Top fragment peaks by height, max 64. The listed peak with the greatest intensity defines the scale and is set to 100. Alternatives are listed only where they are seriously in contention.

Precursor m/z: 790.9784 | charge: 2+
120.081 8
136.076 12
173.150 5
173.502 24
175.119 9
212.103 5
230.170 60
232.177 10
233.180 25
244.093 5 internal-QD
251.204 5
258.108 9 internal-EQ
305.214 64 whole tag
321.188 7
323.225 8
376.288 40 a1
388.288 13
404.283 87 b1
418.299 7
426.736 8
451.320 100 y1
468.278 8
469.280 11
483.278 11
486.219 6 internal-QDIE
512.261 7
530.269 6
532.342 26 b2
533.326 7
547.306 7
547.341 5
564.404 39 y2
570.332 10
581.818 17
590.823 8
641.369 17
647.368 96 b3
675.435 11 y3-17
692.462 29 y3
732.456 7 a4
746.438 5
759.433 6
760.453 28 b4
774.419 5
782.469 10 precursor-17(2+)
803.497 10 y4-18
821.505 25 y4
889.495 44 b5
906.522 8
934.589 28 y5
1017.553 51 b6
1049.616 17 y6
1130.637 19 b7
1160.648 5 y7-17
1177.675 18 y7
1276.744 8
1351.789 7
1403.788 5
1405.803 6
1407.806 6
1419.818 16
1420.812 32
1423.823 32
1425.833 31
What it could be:
  [+304.2071]-VQDIEQLK[+304.2071] | 0.99
Formula: C58[13C]14H123N13[15N]4O21; Theoretical neutral mass: 1579.9431 Da; Bond coverage: 7 of 7

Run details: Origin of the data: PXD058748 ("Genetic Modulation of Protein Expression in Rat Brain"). The sample derives from Rattus norvegicus. Recorded for this sample: material: whole brain. Proteolysis was carried out with trypsin. Acquisition: HCD on Orbitrap Fusion.